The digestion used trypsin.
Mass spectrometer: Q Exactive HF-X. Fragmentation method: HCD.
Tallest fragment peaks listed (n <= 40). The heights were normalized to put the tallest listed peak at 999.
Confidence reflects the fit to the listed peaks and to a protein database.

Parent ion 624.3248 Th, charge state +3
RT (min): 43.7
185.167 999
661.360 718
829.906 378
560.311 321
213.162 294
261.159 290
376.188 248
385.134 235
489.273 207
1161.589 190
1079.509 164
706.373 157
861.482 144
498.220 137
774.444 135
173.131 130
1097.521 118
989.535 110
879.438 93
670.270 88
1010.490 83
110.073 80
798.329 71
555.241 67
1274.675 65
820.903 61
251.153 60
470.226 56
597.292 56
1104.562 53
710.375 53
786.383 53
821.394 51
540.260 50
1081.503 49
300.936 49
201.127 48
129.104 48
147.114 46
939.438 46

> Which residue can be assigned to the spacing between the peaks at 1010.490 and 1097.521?
Peak-to-peak difference 87.031; matches serine (S), residue mass 87.032.

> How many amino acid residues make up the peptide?
19 residues in total.

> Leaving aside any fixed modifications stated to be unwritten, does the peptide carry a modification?
Modified: yes (carbamidomethylation on C4 and deamidation on N8).

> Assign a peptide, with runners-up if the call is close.
LVSC(cam)HLGN(deam)GASITAIDGGK - 0.98

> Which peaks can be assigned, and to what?
imm H 110.073, y1-H2O 129.104, y1 147.114, int. SI-CO 173.131, a2 185.167, int. SI 201.127, b2 213.162, int. HL 251.153, y3 261.159, y4 376.188, int. SC(cam)H 385.134, b9^2+ 470.226, y5 489.273, int. SC(cam)HL 498.220, b11-H2O^2+ 540.260, y6 560.311, b5 597.292, y7 661.360, y15^2+ 706.373, b6 710.375, y8 774.444, y16^2+ 786.383, y17-H2O^2+ 820.903, y17-NH3^2+ 821.394, y17^2+ 829.906, y9 861.482, y18^2+ 879.438, b9 939.438, y11 989.535, b10 1010.490, b11-H2O 1079.509, b11 1097.521, y12 1104.562, y13 1161.589, y14 1274.675

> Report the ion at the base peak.
The peak at m/z 185.167 belongs to a2, i.e. the first 2 residues (LV), charge 1+, minus CO.

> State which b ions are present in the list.
b2, b5, b6, b9, b10 and b11.